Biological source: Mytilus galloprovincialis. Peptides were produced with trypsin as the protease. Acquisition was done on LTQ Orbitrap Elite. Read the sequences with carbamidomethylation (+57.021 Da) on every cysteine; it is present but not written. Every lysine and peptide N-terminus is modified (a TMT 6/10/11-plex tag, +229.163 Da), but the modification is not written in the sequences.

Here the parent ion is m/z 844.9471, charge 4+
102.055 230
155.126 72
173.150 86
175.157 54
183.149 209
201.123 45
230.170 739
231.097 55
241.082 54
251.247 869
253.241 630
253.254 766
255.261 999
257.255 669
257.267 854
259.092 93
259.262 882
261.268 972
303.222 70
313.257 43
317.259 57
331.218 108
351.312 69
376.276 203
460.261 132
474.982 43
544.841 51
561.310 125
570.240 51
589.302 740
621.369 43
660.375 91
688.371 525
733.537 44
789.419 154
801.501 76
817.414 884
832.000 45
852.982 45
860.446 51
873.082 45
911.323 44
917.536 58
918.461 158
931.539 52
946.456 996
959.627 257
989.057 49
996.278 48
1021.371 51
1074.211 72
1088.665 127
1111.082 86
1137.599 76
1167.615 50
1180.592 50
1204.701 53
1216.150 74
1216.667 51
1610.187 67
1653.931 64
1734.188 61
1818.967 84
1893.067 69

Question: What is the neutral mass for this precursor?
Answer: 3375.759 Da; that is (m/z − 1.00728) times 4.

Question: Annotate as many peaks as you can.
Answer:
946.456 b6
817.414 b5
589.302 b3
230.170 intact tag
688.371 b4
959.627 y4
102.055 imm E
376.276 y1
918.461 a6
789.419 a5
460.261 b2
1088.665 y5
561.310 a3
331.218 b1
660.375 a4
1111.082 y13 2+
1216.150 y15 2+
303.222 a1
931.539 y10 2+
570.240 PIEDD internal
544.841 y5 2+
989.057 y11 2+
733.537 y2
621.369 y10 3+

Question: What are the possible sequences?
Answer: TEEVEEPIEDDEATKDEPEKK (near certain, 99%)

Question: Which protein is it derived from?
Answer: Heat shock protein 90kDa beta (MGAL_10B072105, A0A8B6BR27), residues 289 to 309 (shared; other genes: 1).

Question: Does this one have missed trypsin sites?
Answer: 2 found, after K15 and K20.

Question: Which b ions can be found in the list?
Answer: b1, b2, b3, b4, b5 and b6.

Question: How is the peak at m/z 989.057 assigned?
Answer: The ion y11 2+ gives the peak at m/z 989.057; it corresponds to the last 11 residues (DEATKDEPEKK), charge 2+.